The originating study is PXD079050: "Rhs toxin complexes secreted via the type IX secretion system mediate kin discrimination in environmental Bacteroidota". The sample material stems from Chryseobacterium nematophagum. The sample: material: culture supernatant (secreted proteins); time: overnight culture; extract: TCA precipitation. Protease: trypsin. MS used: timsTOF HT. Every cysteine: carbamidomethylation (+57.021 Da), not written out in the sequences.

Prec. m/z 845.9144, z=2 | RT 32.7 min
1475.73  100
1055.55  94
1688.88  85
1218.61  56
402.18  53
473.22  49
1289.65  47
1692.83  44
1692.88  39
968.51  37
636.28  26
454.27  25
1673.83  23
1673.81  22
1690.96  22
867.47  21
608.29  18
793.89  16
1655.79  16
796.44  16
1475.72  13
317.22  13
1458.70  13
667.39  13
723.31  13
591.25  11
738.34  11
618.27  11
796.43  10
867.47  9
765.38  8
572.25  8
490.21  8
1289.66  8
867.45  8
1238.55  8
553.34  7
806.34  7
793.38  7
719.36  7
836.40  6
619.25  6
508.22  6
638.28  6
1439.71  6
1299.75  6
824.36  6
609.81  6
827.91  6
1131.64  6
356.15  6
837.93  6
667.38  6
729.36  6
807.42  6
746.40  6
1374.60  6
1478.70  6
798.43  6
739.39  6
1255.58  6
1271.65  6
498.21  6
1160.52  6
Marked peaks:
ion	m/z
y13	1475.73
y10	1055.55
y11	1218.61
b3	402.18
b4	473.22
y12	1289.65
y9	968.51
b5	636.28
y4	454.27
a5	608.29
y14-NH3++	793.89
y3	317.22
y13-NH3	1458.70
y6	667.39
b6	723.31
b5-H2O	618.27
y7	796.43
y8	867.47
y5	553.34
b7-H2O	806.34
y14-H2O++	793.38
b5-NH3	619.25
internal-WAYS	508.22
b7	824.36
y11++	609.81
y13-H2O++	729.36
b12	1374.60
y12-H2O	1271.65
Sequence: SQWAYSTAENVHLGK
Confidence in the match: 0.99
Precursor error: +1.9 ppm
Intensity explained: 58%
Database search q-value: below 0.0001
Residues whose order the peaks leave open: S1-Q2, L13-K15